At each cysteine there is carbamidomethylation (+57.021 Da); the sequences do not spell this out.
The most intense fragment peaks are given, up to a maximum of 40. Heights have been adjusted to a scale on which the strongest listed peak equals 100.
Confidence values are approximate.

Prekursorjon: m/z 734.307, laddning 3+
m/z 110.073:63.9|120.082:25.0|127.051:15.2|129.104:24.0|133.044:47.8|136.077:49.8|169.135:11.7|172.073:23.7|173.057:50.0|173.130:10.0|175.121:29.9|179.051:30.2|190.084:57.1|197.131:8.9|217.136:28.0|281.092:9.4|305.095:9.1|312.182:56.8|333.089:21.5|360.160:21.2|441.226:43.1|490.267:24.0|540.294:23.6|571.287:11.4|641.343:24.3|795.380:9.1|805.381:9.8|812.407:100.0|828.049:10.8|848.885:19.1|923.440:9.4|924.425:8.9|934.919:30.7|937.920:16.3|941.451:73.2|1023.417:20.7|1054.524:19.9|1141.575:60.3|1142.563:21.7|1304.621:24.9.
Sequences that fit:
1) GN[Deamidated]CGDSSSMYSLEGNTVEHR (firm, 99%)
Molecular formula: C86H133N27O37S2
Calculated mass: 2199.8797 Da
Bonds covered: 14 of 19
Protein's organism: Homo sapiens
Order not fixed by the main ion series: G1-N2, G4-D5, S7-M9, G14-N15
Matched peaks:
m/z 110.073:63.9 [imm(H)]|120.082:25.0 [unassigned]|127.051:15.2 [unassigned]|129.104:24.0 [unassigned]|133.044:47.8 [imm(C(cam))]|136.077:49.8 [imm(Y)]|169.135:11.7 [unassigned]|172.073:23.7 [int GN]|173.057:50.0 [b(2)]|173.130:10.0 [unassigned]|175.121:29.9 [y(1)]|179.051:30.2 [unassigned]|190.084:57.1 [unassigned]|197.131:8.9 [unassigned]|217.136:28.0 [unassigned]|281.092:9.4 [unassigned]|305.095:9.1 [a(3)]|312.182:56.8 [y(2)]|333.089:21.5 [b(3)]|360.160:21.2 [unassigned]|441.226:43.1 [y(3)]|490.267:24.0 [unassigned]|540.294:23.6 [y(4)]|571.287:11.4 [y(10) 2+]|641.343:24.3 [y(5)]|795.380:9.1 [y(7)-NH3]|805.381:9.8 [y(14) 2+]|812.407:100.0 [y(7)]|828.049:10.8 [unassigned]|848.885:19.1 [y(15) 2+]|923.440:9.4 [y(8)-H2O]|924.425:8.9 [y(8)-NH3]|934.919:30.7 [y(17) 2+]|937.920:16.3 [unassigned]|941.451:73.2 [y(8)]|1023.417:20.7 [unassigned]|1054.524:19.9 [y(9)]|1141.575:60.3 [y(10)]|1142.563:21.7 [unassigned]|1304.621:24.9 [y(11)].

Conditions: The sample analysed here came from Homo sapiens. Experimental condition: material: cell line. Proteins were subjected to digestion with trypsin. The peptide ions were fragmented by HCD.